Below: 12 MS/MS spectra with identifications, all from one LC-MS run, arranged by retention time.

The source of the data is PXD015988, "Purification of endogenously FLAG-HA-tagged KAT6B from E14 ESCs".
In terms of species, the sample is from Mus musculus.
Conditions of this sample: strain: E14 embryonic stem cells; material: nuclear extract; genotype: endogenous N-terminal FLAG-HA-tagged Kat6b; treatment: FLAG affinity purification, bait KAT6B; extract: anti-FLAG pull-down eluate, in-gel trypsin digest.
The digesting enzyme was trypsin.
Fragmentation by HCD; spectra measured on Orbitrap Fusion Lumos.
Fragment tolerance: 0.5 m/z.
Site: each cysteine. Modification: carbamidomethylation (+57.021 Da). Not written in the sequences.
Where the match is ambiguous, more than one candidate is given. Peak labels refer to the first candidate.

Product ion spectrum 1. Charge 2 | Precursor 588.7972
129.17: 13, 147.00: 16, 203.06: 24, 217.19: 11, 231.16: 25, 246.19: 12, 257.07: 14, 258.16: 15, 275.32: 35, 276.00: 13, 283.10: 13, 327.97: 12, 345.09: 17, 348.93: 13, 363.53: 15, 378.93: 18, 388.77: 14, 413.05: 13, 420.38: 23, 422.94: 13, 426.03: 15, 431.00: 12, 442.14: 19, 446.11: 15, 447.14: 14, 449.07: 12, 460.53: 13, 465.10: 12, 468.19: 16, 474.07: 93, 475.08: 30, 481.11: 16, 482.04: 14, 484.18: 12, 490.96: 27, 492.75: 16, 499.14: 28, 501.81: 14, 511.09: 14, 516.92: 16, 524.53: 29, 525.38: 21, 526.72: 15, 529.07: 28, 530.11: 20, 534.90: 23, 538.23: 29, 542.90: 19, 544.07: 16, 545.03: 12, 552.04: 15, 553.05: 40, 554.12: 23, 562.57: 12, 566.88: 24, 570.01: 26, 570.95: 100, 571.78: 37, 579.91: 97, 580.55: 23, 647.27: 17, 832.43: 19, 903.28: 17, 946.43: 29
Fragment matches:
- y1, 147.00
- a2, 203.06
- b2, 231.16
- y2-NH3, 258.16
- y2, 275.32
- b3-NH3, 327.97
- b3, 345.09
- y8(2+), 474.07
- precursor-H2O(2+), 579.91
- y5, 647.27
- y7, 832.43
- y8, 946.43
Interpretation: TENGKDKEQK (near certain)
Intensity explained: 28% | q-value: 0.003

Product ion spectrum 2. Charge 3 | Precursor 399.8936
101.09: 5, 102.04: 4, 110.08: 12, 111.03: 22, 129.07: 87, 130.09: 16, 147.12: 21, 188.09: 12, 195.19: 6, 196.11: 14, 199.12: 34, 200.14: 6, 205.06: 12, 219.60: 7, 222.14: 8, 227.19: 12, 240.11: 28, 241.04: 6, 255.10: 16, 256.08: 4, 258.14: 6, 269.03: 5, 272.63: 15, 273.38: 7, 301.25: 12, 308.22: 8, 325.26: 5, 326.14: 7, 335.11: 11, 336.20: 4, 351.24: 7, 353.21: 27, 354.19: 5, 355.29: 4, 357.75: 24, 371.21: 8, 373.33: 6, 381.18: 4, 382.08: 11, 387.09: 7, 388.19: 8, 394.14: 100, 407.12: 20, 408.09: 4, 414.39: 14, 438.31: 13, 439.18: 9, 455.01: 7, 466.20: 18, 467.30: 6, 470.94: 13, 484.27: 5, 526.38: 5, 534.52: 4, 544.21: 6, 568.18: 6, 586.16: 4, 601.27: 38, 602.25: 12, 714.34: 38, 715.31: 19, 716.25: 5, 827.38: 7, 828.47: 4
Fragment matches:
- Imm-H, 110.08
- y1-H2O, 129.07
- y1, 147.12
- b2-H2O, 240.11
- y4(2+), 272.63
- y5(2+), 301.25
- b3-H2O, 353.21
- y6(2+), 357.75
- b3, 371.21
- precursor-H2O(3+), 394.14
- y3, 407.12
- y3+i, 408.09
- y7(2+), 414.39
- b4-H2O, 466.20
- y8(2+), 470.94
- b4, 484.27
- y4, 544.21
- y5, 601.27
- y5+i, 602.25
- y6, 714.34
- y6+i, 715.31
- y7, 827.38
- y7+i, 828.47
Interpretation: EKLILGHMEK (near certain)
Intensity explained: 60% | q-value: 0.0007

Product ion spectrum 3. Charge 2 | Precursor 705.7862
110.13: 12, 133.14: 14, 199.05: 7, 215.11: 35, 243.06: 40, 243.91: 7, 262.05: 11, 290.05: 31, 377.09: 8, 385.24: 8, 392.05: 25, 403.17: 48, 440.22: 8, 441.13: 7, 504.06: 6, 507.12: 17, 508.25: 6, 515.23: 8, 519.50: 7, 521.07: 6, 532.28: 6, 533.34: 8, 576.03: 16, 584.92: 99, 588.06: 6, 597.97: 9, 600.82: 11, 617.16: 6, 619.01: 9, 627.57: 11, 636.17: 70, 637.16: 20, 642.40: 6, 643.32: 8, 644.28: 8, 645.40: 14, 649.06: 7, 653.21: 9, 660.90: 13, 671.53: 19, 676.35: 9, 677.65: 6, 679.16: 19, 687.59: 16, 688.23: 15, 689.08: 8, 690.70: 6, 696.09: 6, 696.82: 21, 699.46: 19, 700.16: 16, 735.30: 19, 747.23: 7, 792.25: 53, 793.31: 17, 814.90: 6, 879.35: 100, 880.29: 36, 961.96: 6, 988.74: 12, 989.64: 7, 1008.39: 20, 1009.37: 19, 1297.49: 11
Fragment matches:
- a2, 215.11
- b2, 243.06
- b3-H2O, 385.24
- y3, 392.05
- b3, 403.17
- y8(2+), 440.22
- a4, 504.06
- y4, 507.12
- y4+i, 508.25
- b4, 532.28
- y10(2+), 584.92
- y5, 636.17
- y5+i, 637.16
- y11(2+), 649.06
- b6, 676.35
- precursor-H2O(2+), 696.82
- y6, 735.30
- a7, 747.23
- y7, 792.25
- y7+i, 793.31
- y8, 879.35
- y8+i, 880.29
- y9, 1008.39
- y11, 1297.49
Interpretation: IECESGVEDCGR (near certain)
Intensity explained: 61% | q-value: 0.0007

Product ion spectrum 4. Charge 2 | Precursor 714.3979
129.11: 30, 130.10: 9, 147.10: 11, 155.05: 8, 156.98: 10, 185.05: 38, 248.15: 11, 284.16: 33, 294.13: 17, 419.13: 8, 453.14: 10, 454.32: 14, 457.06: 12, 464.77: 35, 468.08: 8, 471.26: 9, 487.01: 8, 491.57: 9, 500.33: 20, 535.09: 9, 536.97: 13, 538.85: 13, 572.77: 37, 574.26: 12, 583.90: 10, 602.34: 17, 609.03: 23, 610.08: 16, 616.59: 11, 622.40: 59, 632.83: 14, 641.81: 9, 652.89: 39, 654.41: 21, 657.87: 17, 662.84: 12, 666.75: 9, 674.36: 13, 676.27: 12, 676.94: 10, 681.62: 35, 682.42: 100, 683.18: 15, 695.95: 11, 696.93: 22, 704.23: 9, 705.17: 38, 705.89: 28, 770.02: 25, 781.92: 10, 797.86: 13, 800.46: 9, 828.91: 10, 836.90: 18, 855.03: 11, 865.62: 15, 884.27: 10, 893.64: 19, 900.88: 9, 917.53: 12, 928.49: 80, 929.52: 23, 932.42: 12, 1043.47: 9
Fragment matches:
- y1-H2O, 129.11
- y1, 147.10
- a2, 156.98
- b2, 185.05
- y2, 248.15
- b3, 284.16
- y9(2+), 464.77
- b5, 500.33
- y11(2+), 572.77
- y6, 574.26
- y12(2+), 622.40
- y13(2+), 657.87
- precursor-H2O(2+), 705.17
- y9, 928.49
- y9+i, 929.52
- y10, 1043.47
Interpretation: LAVTDPTRPGATTK (near certain)
Intensity explained: 38% | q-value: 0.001

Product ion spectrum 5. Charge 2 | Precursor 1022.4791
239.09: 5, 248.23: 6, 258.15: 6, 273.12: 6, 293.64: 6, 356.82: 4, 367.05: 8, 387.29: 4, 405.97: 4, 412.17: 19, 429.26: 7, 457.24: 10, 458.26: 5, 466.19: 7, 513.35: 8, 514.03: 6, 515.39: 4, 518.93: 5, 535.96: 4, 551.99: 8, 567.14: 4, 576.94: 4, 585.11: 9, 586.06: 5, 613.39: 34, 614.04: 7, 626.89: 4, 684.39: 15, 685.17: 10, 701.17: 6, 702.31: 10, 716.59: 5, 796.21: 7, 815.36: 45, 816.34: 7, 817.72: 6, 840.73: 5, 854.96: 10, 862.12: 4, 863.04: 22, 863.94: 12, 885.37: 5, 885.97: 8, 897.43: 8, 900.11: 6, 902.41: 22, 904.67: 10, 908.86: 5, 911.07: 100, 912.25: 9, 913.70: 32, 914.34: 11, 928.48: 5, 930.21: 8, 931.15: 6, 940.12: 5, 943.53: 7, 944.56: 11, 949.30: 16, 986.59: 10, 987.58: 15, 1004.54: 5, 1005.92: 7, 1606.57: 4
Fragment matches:
- y2-NH3, 258.15
- y3, 412.17
- a4, 429.26
- b4, 457.24
- b6, 613.39
- b7, 684.39
- y7 or b8, 815.36
- y18(2+), 863.04
- y8-NH3, 897.43
- b9, 902.41
- y19-H2O(2+), 904.67
- y19(2+), 913.70
- y8, 914.34
Interpretation: AFTHGVAMSGGGGVNMASHQK (near certain)
Intensity explained: 35% | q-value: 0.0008

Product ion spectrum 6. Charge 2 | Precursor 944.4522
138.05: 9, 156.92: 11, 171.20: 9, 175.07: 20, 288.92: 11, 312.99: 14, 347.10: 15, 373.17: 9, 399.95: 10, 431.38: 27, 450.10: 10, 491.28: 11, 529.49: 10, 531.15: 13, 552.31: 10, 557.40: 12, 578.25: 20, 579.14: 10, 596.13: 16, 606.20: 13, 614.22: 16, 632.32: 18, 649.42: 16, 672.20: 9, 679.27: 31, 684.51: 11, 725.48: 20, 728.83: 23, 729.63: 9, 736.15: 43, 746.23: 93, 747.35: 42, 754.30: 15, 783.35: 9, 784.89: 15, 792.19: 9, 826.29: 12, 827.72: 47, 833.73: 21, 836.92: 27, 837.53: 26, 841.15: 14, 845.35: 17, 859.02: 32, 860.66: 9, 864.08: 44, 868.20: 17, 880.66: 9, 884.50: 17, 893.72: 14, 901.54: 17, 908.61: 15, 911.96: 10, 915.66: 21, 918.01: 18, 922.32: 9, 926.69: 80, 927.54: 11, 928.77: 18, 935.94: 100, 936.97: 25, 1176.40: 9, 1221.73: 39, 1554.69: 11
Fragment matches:
- y1, 175.07
- b4-H2O, 399.95
- y3, 431.38
- b5, 531.15
- y4, 578.25
- y4+i, 579.14
- b6-H2O, 614.22
- b6, 632.32
- y5, 649.42
- b7-NH3, 672.20
- y12(2+), 679.27
- y13(2+), 736.15
- y6, 746.23
- y6+i, 747.35
- y15(2+), 836.92
Interpretation: SQSDLTGTTNHPAFQQR (near certain)
Intensity explained: 30% | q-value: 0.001

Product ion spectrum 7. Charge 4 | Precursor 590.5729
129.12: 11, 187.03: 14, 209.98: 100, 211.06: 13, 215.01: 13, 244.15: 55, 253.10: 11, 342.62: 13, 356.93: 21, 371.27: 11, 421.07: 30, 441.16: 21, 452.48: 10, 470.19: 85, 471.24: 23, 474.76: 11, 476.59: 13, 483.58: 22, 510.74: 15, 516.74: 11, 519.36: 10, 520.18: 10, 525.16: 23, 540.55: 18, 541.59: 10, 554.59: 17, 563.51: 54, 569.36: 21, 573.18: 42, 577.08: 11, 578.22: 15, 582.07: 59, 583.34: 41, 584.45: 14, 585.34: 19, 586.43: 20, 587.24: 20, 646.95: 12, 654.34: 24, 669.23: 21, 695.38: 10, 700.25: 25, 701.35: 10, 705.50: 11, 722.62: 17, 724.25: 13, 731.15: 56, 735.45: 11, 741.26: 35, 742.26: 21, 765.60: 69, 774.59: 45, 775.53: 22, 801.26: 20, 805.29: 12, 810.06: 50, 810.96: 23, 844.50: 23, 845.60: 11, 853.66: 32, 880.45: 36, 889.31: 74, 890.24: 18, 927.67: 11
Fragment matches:
- y1-H2O or b2(2+), 129.12
- y3(2+), 187.03
- y2, 244.15
- b6(2+), 356.93
- b3 or y7(2+), 371.27
- y4, 470.19
- y4+i, 471.24
- y5, 583.34
- y5+i, 584.45
- b12(2+), 646.95
- y6, 654.34
- b13(2+) or b6-NH3, 695.38
- b14(2+), 731.15
- y7, 741.26
- y7+i, 742.26
- b15-H2O(2+), 765.60
- b15(2+), 774.59
- b16(2+), 810.06
- b17-H2O(2+), 844.50
- b17(2+), 853.66
- b18(2+), 889.31
Interpretation: KKNEVLPSTHGTPASASALPEPK (near certain)
Intensity explained: 45% | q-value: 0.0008

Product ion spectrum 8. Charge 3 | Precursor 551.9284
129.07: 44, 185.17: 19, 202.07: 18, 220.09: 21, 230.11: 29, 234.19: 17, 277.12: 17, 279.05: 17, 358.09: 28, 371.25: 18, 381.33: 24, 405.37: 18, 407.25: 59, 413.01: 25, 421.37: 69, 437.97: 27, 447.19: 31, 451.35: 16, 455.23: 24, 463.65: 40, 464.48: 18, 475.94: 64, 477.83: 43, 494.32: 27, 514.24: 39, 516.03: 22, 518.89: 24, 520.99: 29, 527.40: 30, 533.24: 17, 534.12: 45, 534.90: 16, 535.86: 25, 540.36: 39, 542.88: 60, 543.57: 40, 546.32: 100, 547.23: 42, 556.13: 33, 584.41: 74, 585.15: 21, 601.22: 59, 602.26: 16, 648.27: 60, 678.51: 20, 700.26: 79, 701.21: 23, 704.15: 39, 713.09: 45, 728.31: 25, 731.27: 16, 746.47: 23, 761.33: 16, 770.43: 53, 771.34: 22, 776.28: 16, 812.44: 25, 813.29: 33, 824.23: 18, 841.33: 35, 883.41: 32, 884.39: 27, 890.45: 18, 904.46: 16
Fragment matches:
- y1-H2O, 129.07
- a2, 202.07
- b2, 230.11
- y2, 234.19
- y7(2+), 407.25
- b7(2+), 421.37
- y8(2+), 475.94
- b8(2+), 477.83
- b9(2+), 527.40
- y9(2+) or b10(2+), 556.13
- y10(2+), 584.41
- y5, 601.22
- y5+i, 602.26
- y11(2+), 648.27
- y6, 700.26
- y6+i, 701.21
- b6, 704.15
- y12(2+), 713.09
- y13(2+), 770.43
- y7, 813.29
- b7, 841.33
Interpretation: NDEKGCHLVGYFSK (near certain)
Intensity explained: 44% | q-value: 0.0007

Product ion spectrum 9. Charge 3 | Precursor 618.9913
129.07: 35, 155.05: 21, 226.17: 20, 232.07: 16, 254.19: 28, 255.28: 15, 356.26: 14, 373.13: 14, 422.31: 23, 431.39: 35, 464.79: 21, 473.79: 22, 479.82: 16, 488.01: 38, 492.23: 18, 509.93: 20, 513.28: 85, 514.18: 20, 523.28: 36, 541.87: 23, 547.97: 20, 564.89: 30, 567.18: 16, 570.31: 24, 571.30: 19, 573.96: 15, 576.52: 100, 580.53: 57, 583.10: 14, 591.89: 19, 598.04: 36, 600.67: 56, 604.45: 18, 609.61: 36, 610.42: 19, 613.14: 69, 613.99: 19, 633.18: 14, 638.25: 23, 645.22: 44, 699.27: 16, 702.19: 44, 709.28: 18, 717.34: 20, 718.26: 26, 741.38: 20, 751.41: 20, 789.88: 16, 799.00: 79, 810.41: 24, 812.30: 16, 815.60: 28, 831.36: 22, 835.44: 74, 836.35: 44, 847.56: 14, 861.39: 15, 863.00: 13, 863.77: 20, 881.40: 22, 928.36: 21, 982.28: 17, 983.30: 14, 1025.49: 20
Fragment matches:
- y1-H2O, 129.07
- a2, 232.07
- b3, 373.13
- b7(2+), 431.39
- b8(2+), 488.01
- b9(2+), 523.28
- b10-H2O(2+), 564.89
- y5, 567.18
- b10(2+), 573.96
- b11(2+), 609.61
- precursor-H2O(3+), 613.14
- y6, 638.25
- b12(2+), 645.22
- y7, 709.28
- y8, 810.41
- b7, 861.39
- y9, 881.40
Interpretation: CVIHIHTLATAAVSSM(ox)K (near certain)
Intensity explained: 27% | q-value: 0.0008

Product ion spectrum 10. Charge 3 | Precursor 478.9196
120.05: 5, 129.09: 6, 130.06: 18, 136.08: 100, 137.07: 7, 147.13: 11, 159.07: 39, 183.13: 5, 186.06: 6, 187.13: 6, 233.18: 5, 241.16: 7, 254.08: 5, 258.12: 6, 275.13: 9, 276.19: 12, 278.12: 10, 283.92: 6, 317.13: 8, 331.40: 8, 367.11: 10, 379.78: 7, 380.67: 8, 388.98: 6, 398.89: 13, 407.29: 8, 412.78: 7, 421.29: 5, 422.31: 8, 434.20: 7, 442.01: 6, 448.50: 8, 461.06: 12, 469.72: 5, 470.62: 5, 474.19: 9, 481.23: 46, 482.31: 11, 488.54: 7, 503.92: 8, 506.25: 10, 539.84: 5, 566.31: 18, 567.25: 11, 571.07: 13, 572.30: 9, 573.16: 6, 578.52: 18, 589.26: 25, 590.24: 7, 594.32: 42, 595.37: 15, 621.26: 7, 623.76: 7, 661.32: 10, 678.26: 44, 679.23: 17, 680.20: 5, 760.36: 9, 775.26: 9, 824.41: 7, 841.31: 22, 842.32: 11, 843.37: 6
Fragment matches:
- y1-NH3, 130.06
- Imm-Y, 136.08
- y1, 147.13
- b4(2+), 241.16
- b2, 254.08
- y2, 278.12
- b3, 367.11
- b7-H2O(2+), 398.89
- y3, 407.29
- y7(2+), 421.29
- b4, 481.23
- b4+i, 482.31
- y4, 506.25
- a5, 566.31
- b5, 594.32
- b5+i, 595.37
- y5, 621.26
- y6, 678.26
- y6+i, 679.23
- y7, 841.31
- y7+i, 842.32
Interpretation: RPLNIYGDVEMK (near certain)
Intensity explained: 53% | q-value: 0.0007

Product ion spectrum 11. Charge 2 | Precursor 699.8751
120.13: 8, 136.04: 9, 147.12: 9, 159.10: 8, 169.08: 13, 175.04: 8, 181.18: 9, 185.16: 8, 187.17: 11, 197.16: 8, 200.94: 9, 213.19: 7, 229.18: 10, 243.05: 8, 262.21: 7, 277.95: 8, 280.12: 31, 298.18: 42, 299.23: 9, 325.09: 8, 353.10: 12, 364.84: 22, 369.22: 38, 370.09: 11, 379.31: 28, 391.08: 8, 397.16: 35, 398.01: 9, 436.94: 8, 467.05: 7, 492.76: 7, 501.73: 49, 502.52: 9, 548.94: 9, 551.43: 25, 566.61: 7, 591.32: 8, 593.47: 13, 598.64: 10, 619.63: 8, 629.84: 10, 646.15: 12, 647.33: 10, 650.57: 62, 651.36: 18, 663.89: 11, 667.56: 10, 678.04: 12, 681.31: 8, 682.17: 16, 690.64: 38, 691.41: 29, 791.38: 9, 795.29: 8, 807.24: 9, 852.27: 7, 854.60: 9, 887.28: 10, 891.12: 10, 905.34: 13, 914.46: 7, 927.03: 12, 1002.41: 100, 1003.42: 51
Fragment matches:
- a2, 169.08
- y1, 175.04
- b2, 197.16
- y2, 262.21
- b3-H2O, 280.12
- b3, 298.18
- a4, 369.22
- b4-H2O, 379.31
- b4, 397.16
- b4+i, 398.01
- y9-H2O(2+), 492.76
- y9(2+), 501.73
- y10(2+), 551.43
- y6, 646.15
- y12(2+), 650.57
- precursor-H2O(2+), 690.64
- y8-H2O, 887.28
- y8, 905.34
- y9, 1002.41
- y9+i, 1003.42
Interpretation: VPTVPVCPSSLSR (near certain)
Intensity explained: 57% | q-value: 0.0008

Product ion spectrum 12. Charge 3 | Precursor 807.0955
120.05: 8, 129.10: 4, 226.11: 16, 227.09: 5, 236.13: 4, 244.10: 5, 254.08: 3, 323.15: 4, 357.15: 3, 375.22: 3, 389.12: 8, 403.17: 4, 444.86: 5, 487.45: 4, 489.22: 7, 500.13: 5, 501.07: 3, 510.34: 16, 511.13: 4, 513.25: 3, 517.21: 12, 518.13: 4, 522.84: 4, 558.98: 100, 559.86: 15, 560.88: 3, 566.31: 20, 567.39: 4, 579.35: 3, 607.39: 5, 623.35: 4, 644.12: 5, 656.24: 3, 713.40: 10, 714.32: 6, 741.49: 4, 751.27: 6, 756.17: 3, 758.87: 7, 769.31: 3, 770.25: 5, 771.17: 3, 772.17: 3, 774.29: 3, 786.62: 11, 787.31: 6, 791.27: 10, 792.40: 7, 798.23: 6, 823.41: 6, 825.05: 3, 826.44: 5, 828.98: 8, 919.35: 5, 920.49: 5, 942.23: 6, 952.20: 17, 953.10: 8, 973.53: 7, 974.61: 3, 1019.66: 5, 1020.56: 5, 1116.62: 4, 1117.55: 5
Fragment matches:
- Imm-F, 120.05
- b3, 226.11
- y4, 510.34
- b5, 517.21
- b5+i, 518.13
- y10(2+), 558.98
- y5, 623.35
- y7, 823.41
- b9, 919.35
- y18(2+), 952.20
- y9, 1019.66
- y10, 1116.62
Interpretation: GAPQYPSAFPSSLPPVSLLPHEK (very likely)
Intensity explained: 41% | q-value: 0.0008